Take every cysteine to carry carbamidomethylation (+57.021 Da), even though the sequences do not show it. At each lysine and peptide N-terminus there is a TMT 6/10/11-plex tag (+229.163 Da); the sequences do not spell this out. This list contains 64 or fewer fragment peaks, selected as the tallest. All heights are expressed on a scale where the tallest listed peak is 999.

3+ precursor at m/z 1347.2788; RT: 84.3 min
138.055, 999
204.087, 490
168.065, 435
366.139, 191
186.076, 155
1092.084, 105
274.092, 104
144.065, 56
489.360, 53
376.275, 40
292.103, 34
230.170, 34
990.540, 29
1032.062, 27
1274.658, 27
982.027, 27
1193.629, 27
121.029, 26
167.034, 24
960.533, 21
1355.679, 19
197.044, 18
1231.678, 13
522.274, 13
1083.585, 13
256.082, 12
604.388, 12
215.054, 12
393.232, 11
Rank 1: YENLSAINNQDIK, glycosylated (about 2060 Da of glycan, composition uncertain), probability 90%
Measured neutral mass: 4038.815 Da
Fragment ions: oxonium HexNAc fragment 138.055; oxonium HexNAc fragment 144.065; oxonium HexNAc-2H2O 168.065; oxonium HexNAc-H2O 186.076; oxonium HexNAc 204.087; tag ion 230.170; oxonium NeuAc-H2O 274.092; oxonium NeuAc 292.103; oxonium HexHexNAc 366.139; y1 376.275; b1 393.232; y2 489.360; b2 522.274; y3 604.388; y6 960.533; Y0++ 990.540; Y1++ 1092.084; Y2++ 1193.629; y9 1231.678; Y3++ 1274.658; Y4++ 1355.679

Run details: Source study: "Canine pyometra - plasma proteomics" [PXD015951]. Organism of origin: Canis lupus familiaris. Sample details: material: blood plasma. For digestion, trypsin was used. Instrument = Q Exactive Plus.